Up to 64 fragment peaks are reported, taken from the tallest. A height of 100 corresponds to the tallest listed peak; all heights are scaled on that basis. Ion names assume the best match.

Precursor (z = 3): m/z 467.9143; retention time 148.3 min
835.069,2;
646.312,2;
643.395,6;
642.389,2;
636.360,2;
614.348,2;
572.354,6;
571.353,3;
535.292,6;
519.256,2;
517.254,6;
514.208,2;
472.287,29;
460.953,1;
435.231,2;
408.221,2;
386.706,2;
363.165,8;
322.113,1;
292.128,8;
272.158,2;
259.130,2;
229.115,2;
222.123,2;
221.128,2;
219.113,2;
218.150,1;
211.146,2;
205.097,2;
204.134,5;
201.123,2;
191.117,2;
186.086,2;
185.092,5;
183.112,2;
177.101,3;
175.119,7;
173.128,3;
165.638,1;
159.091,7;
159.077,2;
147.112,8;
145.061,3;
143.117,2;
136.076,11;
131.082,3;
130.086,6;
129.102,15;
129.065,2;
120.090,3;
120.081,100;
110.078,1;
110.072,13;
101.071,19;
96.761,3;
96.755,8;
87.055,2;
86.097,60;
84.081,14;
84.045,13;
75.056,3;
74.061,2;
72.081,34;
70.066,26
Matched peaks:
imm(P) 70.066
imm(V) 72.081
y1²⁺ 74.061
imm(Q-NH3) 84.045
imm(K-NH3) 84.081
imm(L/I) 86.097
imm(Q) 101.071
imm(H) 110.072
imm(F) 120.081
y1-H2O 129.102
y1-NH3 130.086
y1 147.112
int(SI-CO) 173.128
a2 177.101
int(SI-H2O) 183.112
int(PS) 185.092
int(GQ) 186.086
int(SI) 201.123
y2 204.134
b2 205.097
y7²⁺ 386.706
y4 408.221
int(PSIH) 435.231
y5-NH3 519.256
y10²⁺ 535.292
Hits:
  FGQPSIHVQGFGK (95%)
Chemical formula: C65H96N18O17; Calculated monoisotopic mass: 1400.7201 Da; Mass error: +0.7 ppm; Bond coverage: 6 of 12; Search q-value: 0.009; Source protein: RNA-binding protein 15B (TRIADDRAFT_56787, B3RWL0); Position in protein: 119-131; Order not fixed by the main ion series: F1-G2, P4-I6, H7-Q9, G10-F11
Likely also present: SGFAVPISR (2+), giving b2 145.061, y1 175.119, b3 292.128, b4 363.165, y4 472.287, y5 571.353, y6 642.389

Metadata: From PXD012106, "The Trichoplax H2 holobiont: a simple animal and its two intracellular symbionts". Sampled organism(s): Trichoplax sp. H2. Metaproteomics of whole Trichoplax H2 animals hosting two intracellular bacterial symbionts. Pooled samples of 10 or 30 individuals were analysed to characterise symbiont physiology. No experimental contrast between conditions is designed. The sample: material: whole animals. Protein digestion was performed with trypsin. Acquired on Q Exactive with HCD.